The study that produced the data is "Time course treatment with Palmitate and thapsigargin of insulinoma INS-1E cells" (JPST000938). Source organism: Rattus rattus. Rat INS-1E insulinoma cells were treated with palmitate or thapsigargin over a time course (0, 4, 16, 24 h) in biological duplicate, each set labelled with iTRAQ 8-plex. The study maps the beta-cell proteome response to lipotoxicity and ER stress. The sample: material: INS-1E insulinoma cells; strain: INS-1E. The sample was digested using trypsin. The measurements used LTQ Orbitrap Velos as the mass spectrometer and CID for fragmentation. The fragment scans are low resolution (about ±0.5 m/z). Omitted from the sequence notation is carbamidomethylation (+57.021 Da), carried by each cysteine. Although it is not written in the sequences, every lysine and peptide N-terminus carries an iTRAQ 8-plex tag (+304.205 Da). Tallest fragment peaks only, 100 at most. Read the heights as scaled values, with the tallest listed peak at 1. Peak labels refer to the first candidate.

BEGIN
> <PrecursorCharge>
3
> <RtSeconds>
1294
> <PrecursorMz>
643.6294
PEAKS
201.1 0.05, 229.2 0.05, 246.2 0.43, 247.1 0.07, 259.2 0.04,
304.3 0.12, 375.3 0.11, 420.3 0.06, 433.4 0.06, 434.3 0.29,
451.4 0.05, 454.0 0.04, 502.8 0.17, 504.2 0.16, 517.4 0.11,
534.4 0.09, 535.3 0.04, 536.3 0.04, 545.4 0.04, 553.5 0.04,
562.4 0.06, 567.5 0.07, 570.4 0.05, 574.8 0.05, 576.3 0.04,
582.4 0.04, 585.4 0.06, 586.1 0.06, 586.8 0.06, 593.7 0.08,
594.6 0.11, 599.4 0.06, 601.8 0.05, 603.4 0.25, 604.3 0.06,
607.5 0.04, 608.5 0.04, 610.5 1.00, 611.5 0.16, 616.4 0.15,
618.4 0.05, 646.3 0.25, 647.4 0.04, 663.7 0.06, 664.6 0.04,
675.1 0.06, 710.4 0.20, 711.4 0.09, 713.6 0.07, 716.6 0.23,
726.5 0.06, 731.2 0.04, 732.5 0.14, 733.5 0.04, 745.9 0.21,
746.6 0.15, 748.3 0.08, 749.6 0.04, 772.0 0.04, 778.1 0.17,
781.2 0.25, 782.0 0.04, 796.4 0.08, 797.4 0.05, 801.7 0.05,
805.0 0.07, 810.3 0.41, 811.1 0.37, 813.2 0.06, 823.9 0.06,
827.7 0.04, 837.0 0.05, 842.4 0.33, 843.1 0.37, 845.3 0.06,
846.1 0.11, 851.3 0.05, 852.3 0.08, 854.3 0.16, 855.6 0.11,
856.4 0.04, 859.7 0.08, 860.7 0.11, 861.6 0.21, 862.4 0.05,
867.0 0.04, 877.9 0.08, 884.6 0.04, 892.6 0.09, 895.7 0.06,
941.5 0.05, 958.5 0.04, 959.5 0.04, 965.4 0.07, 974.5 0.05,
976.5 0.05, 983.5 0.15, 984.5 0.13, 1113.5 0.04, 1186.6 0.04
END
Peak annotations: {"229.2": "y2-NH3", "246.2": "y2", "375.3": "y3", "434.3": "b1", "504.2": "y4", "585.4": "y5-H2O", "599.4": "b7²⁺", "603.4": "y5", "604.3": "y5 13C", "610.5": "y10²⁺", "710.4": "b3", "711.4": "b3 13C", "732.5": "y6", "733.5": "y6 13C", "748.3": "y12²⁺", "778.1": "b10²⁺", "842.4": "b11²⁺", "877.9": "b12²⁺", "976.5": "y8"}
Match: EM[Oxidation]ESRDEEVEEAR
Reliability: 0.99
Modified residues: oxidation on M2 | Calculated mass: 1927.8736 Da | Mass error: -3.7 ppm | Bond coverage: 9 of 12 | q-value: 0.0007 | Protein match: Unconventional myosin-XVIIIa (Myo18a, D3ZFD0) | Stretches of unproven order: M2-E3, S4-R5, D6-E7